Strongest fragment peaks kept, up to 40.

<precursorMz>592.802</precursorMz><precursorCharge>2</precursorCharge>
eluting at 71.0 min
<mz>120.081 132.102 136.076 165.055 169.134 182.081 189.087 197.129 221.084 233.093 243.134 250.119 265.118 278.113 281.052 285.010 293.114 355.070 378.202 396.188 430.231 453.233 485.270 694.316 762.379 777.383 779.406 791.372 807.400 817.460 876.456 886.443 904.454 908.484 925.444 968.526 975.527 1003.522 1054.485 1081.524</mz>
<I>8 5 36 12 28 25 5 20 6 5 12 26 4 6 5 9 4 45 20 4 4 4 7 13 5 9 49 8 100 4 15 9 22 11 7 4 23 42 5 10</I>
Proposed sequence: SEFRSSIPVY
How sure: 0.99
Mods: none | Bond coverage: 5 of 9 | From protein: Protein sel-1 homolog 3 (SEL1L3, Q68CR1) | Residues: 119-128 | Observed mass: 1183.589 Da | Residues whose order the peaks leave open: S1-E2, F3-S6
Ion assignments:
120.08 imm. F
136.08 imm. Y
169.13 int(PV-CO)
182.08 y1+
189.09 a2+
197.13 int(PV)
378.20 y3+
694.32 b6+
779.41 a7+
807.40 b7+
876.46 a8+
886.44 b8-H2O+
904.45 b8+
968.53 y8+
975.53 a9+
1003.52 b9+

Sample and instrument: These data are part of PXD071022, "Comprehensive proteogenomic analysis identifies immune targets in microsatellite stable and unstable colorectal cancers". Organism of origin: Homo sapiens. The sample: material: primary tumor tissue (sigmoid colon); clinical group: colon adenocarcinoma; extract: HLA class I peptides (W6/32 immunoprecipitation). The analysis was done without digesting the sample with a protease. Data were collected on Orbitrap Ascend.